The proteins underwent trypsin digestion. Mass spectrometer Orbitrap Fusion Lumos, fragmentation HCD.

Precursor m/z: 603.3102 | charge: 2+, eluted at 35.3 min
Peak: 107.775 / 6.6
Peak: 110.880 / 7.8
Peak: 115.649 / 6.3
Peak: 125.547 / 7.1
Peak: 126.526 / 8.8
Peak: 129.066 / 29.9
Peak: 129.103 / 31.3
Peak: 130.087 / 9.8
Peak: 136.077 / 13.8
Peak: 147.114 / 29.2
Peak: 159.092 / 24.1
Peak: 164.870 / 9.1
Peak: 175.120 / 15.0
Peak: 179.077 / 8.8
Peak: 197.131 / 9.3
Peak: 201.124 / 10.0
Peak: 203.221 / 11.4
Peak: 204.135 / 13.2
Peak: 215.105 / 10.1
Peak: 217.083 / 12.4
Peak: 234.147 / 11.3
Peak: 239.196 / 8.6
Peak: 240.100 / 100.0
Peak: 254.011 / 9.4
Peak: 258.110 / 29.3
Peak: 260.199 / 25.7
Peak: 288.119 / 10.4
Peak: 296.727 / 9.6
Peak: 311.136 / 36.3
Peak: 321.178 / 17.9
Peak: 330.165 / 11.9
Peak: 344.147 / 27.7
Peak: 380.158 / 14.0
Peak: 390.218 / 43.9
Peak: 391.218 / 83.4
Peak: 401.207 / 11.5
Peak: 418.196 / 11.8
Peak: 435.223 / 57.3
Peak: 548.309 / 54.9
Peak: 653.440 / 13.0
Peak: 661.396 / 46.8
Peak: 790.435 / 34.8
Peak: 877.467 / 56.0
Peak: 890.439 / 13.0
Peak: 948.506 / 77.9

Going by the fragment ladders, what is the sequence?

The precursor at m/z 603.3102 with charge 2+ has a neutral mass of 1204.606 Da.

y series, read from the C-terminus, starting from water plus a proton (19.018):
y1 147.114: +128.096 = K
y2 234.147: +87.033 = S
y3 321.178: +87.031 = S
y4 435.223: +114.045 = N
y5 548.309: +113.086 = L/I
y6 661.396: +113.087 = L/I
y7 790.435: +129.039 = E
y8 877.467: +87.032 = S
y9 948.506: +71.039 = A
What is left from the last y ion to MH+: 257.11 = a gap that may be A + W, or E + Q (this step gives no order)

Together the steps give [257.11 Da]ASELLNSSK, with each open stretch written as its mass. Mass does not tell L from I, so L stands for either.

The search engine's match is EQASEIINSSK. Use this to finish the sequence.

The gap of 257.11 is EQ, calculated 257.101.
Whole peptide: calculated 1204.594 Da, measured 1204.606.

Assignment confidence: 99%
Interpreted peaks:
b2-H2O: 240.100
y9: 948.506
y4: 435.223
y8: 877.467
y5: 548.309
y6: 661.396
b3-H2O: 311.136
y7: 790.435
y1-H2O: 129.103
b2: 258.110
y1: 147.114
y3: 321.178
internal-SE: 217.083
y4-NH3: 418.196
internal-ASEI: 401.207
y2: 234.147
internal-ASE: 288.119
y1-NH3: 130.087